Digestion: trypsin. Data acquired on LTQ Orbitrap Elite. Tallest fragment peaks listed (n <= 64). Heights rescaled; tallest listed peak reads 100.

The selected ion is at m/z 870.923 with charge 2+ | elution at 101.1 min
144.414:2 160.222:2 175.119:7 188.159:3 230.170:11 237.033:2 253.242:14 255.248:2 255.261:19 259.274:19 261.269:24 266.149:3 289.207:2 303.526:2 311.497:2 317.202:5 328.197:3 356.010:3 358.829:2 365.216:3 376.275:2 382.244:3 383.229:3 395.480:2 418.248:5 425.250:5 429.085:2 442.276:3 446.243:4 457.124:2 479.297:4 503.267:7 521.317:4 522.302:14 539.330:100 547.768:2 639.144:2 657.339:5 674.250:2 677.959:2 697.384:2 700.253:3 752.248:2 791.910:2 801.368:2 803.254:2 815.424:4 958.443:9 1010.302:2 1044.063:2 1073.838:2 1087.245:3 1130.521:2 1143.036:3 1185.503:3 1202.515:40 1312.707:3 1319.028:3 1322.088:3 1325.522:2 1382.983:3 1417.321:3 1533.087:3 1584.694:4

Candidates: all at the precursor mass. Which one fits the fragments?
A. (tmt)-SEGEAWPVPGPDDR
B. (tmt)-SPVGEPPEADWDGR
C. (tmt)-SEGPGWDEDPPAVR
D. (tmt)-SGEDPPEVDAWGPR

Answer: C
Matching b and y ions: 4 for A, 2 for B, 9 for C and 3 for D.

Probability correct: 0.99
Ion assignments:
y5: 539.330
b9: 1202.515
y5-NH3: 522.302
tag ion: 230.170
b7: 958.443
b3: 503.267
y1: 175.119
y4-NH3: 425.250
b1: 317.202
a2: 418.248
b5: 657.339
b2: 446.243
PPA internal: 266.149
y4: 442.276
y3-NH3: 328.197
PGWDED internal: 700.253
PPAV internal: 365.216
a1: 289.207